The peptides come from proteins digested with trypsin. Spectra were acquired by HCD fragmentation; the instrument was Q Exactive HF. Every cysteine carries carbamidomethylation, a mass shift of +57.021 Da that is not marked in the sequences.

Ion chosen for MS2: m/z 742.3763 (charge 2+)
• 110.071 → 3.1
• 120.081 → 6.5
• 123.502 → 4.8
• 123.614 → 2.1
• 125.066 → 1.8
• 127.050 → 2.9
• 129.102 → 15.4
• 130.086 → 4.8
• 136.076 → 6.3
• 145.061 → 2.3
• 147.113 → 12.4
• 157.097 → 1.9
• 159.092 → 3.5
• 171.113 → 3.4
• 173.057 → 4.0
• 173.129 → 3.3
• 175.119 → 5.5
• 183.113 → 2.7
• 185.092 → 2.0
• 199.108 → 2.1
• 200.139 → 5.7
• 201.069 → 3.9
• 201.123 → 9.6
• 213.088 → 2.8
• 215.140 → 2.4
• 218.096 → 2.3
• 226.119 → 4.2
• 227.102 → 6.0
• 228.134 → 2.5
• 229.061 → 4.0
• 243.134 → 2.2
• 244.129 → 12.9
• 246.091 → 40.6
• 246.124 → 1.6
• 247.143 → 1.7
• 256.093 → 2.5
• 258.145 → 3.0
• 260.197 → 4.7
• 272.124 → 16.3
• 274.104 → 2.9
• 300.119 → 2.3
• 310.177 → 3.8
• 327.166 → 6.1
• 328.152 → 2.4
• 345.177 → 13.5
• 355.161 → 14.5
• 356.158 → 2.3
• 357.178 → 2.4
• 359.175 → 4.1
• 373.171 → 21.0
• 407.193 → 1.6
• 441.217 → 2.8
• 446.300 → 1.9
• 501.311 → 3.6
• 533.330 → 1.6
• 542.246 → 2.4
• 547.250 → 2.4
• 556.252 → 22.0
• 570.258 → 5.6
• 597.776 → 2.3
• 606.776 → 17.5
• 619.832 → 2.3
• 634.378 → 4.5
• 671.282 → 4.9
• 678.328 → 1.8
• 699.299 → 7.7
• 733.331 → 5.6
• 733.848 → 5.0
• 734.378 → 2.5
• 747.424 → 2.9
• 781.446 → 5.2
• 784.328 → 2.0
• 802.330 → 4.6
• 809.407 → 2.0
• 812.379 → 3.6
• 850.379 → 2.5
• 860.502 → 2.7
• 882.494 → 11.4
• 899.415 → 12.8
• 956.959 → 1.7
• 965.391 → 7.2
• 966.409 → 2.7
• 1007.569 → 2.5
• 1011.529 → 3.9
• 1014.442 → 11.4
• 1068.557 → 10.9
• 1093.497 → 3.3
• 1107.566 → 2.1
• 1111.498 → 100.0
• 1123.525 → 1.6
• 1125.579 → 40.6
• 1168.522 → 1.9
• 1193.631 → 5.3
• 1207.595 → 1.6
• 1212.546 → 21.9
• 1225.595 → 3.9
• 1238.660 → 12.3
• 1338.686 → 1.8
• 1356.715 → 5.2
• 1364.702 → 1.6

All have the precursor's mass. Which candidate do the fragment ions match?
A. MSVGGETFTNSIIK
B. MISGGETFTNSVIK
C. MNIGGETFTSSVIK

Candidate C.

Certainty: secure, 99%
Identified fragments: 147.113 y1 +K, 260.197 y2 +I, 446.300 y4 +SV, 533.330 y5 +S, 634.378 y6 +T, 781.446 y7 +F, 882.494 y8 +T, 1011.529 y9 +E, 1068.557 y10 +G, 1125.579 y11 +G, 1238.660 y12 +I, 619.832 y12++, 246.091 b2 +MN, 359.175 b3 +I, 850.379 b8, 129.102 y1-H2O, 130.086 y1-NH3, 1107.566 y11-H2O, 229.061 b2-NH3, 218.096 a2, 228.134 internal IGG, 357.178 internal IGGE, 120.081 imm. F